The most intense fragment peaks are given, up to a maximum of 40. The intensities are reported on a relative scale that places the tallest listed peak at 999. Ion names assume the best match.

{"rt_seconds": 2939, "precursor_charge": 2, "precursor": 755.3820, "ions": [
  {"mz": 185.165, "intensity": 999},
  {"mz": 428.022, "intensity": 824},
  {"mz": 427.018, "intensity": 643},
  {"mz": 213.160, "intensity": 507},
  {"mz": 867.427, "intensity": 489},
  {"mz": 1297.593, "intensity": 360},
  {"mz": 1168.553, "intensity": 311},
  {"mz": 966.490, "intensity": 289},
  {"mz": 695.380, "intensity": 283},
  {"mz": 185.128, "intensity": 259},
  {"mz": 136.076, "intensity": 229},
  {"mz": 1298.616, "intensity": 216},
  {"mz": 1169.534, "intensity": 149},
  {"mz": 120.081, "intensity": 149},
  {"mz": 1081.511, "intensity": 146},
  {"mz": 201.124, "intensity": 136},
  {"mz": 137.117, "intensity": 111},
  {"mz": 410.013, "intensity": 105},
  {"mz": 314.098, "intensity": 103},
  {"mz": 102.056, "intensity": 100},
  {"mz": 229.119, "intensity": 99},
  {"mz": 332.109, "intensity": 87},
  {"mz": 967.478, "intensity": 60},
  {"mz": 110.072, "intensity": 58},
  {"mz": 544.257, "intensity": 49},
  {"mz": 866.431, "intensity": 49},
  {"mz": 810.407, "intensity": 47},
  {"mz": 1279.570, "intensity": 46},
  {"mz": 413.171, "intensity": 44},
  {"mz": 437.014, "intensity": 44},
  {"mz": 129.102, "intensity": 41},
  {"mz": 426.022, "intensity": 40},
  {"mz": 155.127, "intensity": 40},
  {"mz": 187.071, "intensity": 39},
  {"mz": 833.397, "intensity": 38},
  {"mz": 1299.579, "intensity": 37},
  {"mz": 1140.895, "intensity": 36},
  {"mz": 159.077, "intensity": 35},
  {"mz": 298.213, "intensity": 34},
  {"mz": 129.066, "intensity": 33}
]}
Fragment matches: 185.13 is y1, 298.21 is y2, 695.38 is y5, 810.41 is y6, 867.43 is y7, 966.49 is y8, 1081.51 is y9, 1168.55 is y10, 1297.59 is y11, 213.16 is b2, 544.26 is b5, 1279.57 is y11-H2O, 185.17 is a2, 201.12 is internal-VE-CO, 229.12 is internal-VE, 314.10 is internal-ESD-H2O, 332.11 is internal-ESD, 102.06 is imm. E, 120.08 is imm. F, 136.08 is imm. Y
Potential peptides:
1. IVESDVGDSFYIR[+10.0083]	almost certain, 99%
PTMs: a heavy SILAC label on R13
Calculated monoisotopic mass: 1508.7386 Da
Mass error: +7.2 ppm
Matched intensity: 64%
Bonds covered: 9 of 12
Measured neutral mass: 1508.749 Da

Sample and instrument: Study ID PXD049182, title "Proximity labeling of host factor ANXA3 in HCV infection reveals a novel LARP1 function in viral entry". SILAC-labeled Huh7.5 cells, biotin labeling, streptavidin pull-down of mixed light/heavy lysates, SDS-PAGE and in-gel trypsin digestion; nanoAcquity C18 60 min gradient, Q Exactive DDA top15 HCD. Sample conditions: organism: Homo sapiens; hepatitis C virus; strain: Huh7.5; material: cell lysate streptavidin pull-down; extract: biotinylated proteins, streptavidin enrichment, in-gel trypsin digest. Digestion of the proteins employed trypsin. The spectra come from Q Exactive, and fragmentation was by HCD.